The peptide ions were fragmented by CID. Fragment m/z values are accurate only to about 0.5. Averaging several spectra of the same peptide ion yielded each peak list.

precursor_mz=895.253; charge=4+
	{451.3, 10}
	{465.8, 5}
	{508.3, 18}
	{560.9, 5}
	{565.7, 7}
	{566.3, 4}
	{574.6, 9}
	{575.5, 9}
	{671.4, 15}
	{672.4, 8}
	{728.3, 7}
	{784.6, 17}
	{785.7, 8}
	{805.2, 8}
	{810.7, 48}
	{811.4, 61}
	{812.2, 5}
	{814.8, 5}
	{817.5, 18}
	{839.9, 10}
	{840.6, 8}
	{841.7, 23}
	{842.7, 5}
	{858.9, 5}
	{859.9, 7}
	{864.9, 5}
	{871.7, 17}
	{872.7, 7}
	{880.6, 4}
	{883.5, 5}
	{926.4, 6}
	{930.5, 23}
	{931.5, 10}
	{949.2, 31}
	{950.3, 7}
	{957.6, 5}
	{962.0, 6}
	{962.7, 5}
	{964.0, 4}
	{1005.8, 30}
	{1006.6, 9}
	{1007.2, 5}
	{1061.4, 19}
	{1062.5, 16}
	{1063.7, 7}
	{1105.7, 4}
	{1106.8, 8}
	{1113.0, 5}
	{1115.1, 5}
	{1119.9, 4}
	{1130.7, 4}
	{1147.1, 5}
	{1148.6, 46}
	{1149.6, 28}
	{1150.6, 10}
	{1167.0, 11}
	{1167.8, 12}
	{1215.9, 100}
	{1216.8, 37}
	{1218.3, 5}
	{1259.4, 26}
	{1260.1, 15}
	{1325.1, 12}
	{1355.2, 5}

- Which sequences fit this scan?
  [iTRAQ8plex]-VAGDGILMSPPLIISPEEIDELISIYGK[iTRAQ8plex] (prob. 99%)

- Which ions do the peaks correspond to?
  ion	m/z
y1	451.3
y2	508.3
y3	671.4
y3 iso1	672.4
y4	784.6
y4 iso1	785.7
b6	817.5
b14²⁺	841.7
y5	871.7
y5 iso1	872.7
b7	930.5
b7 iso1	931.5
y14²⁺	949.2
y15²⁺	1005.8
b8	1061.4
b8 iso1	1062.5
b9-H2O	1130.7
b9	1148.6
b9 iso1	1149.6
y18²⁺	1167.0
y19²⁺	1215.9
y20²⁺	1259.4
y21²⁺	1325.1

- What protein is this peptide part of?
  Gamma-aminobutyrate transaminase POP2, mitochondrial (POP2, Q94CE5), residues 459 to 486.

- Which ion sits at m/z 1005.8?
  The peak at m/z 1005.8 is the ion y15²⁺, which here means the last 15 residues (ISPEEIDELISIYGK), charge 2+.

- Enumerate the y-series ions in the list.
  y1, y2, y3, y4, y5, y14, y15, y18, y19, y20 and y21.